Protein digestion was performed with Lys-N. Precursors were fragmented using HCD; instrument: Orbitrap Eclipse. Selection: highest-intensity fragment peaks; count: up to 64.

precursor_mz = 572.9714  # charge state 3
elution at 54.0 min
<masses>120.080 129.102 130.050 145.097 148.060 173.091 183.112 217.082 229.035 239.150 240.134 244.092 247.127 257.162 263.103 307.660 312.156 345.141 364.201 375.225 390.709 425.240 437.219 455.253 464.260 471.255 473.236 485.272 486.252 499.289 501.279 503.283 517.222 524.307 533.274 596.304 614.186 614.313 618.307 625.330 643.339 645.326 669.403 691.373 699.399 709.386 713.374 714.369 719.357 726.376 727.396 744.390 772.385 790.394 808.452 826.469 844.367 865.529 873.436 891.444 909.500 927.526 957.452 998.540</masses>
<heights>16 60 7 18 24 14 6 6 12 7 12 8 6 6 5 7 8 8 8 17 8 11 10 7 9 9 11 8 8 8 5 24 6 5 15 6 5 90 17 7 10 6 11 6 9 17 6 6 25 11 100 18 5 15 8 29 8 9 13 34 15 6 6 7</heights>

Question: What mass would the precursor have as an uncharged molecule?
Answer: The value is 1715.892 Da, the product of (m/z − 1.00728) and 3.

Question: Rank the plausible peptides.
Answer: KSSPVDLVTATDQKVE
ID confidence: 0.99

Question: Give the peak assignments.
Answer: 727.40 is b_7, 614.31 is b_6, 891.44 is y_8, 826.47 is b_8, 719.36 is y_6, 148.06 is y_1, 503.28 is y_4, 145.10 is TA-CO internal, 618.31 is y_5, 709.39 is b_7-H2O, 375.23 is y_3, 790.39 is y_7, 909.50 is b_9-H2O, 173.09 is TA internal, 873.44 is y_8-H2O, 425.24 is PVDL internal, 473.24 is TDQK internal, 437.22 is y_8-H2O++, 464.26 is b_9++, 699.40 is a_7, 471.26 is DQKV internal, 345.14 is TDQ internal, 312.16 is PVD internal, 485.27 is y_4-H2O, 808.45 is b_8-H2O, 364.20 is b_7++, 486.25 is y_4-NH3, 244.09 is DQ internal, 499.29 is b_5, 455.25 is b_9-H2O++, 130.05 is y_1-H2O, 307.66 is b_6++, 998.54 is b_10, 596.30 is b_6-H2O, 217.08 is TD internal, 257.16 is QK internal, 247.13 is y_2, 927.53 is b_9, 772.39 is y_7-H2O, 524.31 is PVDLV internal

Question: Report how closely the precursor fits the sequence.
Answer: The m/z should be 572.9720 in theory, so the error is -1.0 ppm.

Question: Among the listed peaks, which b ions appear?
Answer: b5, b6, b7, b8, b9 and b10.